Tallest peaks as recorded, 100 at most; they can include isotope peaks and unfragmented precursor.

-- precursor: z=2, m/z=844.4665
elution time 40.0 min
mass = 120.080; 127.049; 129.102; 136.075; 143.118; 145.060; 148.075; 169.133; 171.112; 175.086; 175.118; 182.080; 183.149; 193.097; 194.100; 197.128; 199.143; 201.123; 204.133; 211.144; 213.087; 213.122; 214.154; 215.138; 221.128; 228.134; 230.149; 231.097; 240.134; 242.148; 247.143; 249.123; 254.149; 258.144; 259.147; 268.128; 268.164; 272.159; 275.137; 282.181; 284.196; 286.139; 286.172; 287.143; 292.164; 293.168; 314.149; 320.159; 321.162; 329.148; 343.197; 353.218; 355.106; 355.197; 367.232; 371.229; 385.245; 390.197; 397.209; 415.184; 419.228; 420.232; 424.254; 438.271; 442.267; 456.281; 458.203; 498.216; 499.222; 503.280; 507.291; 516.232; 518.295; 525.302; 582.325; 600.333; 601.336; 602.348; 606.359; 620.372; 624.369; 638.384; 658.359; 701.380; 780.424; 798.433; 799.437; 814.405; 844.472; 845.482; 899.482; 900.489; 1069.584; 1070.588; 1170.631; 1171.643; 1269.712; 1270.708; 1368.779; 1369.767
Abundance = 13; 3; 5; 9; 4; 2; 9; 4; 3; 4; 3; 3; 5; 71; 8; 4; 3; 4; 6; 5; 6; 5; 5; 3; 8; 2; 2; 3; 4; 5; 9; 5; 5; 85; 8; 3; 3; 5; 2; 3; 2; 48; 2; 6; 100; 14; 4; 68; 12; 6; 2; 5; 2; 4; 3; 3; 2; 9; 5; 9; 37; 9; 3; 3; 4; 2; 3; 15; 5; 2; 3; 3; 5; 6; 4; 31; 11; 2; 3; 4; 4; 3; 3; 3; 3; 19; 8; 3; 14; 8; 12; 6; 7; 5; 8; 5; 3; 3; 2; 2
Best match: (+57.02)-YVVVTGITPTPLGEGK 75%
Ion assignments: 129.102 = y1-H2O, 136.075 = imm. Y, 143.118 = int(GI-CO), 171.112 = int(GI), 183.149 = int(PL-CO), 193.097 = a1, 194.100 = a1 M+1, 197.128 = int(IT-H2O), 199.143 = int(VV), 201.123 = int(VT), 204.133 = y2, 211.144 = int(PL), 215.138 = int(IT), 240.134 = int(VTG-H2O), 254.149 = int(TGI-H2O), 258.144 = int(VTG), 259.147 = int(VTG) M+1, 268.164 = int(PLG), 272.159 = int(TGI), 292.164 = a2, 293.168 = a2 M+1, 320.159 = b2, 321.162 = b2 M+1, 371.229 = int(VTGI), 390.197 = y4, 397.209 = int(TPTP), 419.228 = b3, 420.232 = b3 M+1, 503.280 = y5, 518.295 = b4, 582.325 = y6-H2O, 600.333 = y6, 601.336 = y6 M+1, 602.348 = y6 M+2, 658.359 = b6-H2O, 701.380 = y7, 780.424 = y8-H2O, 798.433 = y8, 799.437 = y8 M+1, 844.472 = p^2+, 899.482 = y9, 900.489 = y9 M+1, 1069.584 = y11, 1070.588 = y11 M+1, 1170.631 = y12, 1171.643 = y12 M+1, 1269.712 = y13, 1270.708 = y13 M+1, 1368.779 = y14, 1369.767 = y14 M+1

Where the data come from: Digestion enzyme: trypsin. Fragmented by HCD.